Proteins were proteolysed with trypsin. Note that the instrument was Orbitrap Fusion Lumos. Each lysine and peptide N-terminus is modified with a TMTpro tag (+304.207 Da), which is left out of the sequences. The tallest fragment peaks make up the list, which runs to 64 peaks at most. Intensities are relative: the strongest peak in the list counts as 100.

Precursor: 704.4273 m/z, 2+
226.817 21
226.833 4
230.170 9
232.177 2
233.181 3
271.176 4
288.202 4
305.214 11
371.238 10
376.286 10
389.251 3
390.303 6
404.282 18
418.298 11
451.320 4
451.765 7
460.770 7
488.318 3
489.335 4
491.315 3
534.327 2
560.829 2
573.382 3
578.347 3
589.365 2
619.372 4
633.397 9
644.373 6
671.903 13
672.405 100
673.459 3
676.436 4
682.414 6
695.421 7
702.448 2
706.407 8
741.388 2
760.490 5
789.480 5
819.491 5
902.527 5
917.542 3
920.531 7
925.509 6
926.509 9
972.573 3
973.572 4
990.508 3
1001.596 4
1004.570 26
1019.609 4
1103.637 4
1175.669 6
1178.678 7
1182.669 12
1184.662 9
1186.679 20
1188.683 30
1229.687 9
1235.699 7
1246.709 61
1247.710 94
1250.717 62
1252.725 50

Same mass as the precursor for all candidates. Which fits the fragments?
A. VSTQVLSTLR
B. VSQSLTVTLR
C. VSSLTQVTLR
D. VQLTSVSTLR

The peptide is VSQSLTVTLR (B).

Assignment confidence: 99%
Peaks accounted for: 271.176 y2-17, 288.202 y2, 305.214 cleaved tag, 371.238 y3-18, 376.286 a1, 389.251 y3, 404.282 b1, 488.318 y4, 491.315 b2, 589.365 y5, 619.372 b3, 695.421 prec-18(2+), 702.448 y6, 706.407 b4, 789.480 y7, 819.491 b5, 902.527 b6-18, 917.542 y8, 920.531 b6, 1001.596 b7-18, 1004.570 y9, 1019.609 b7, 1103.637 b8-17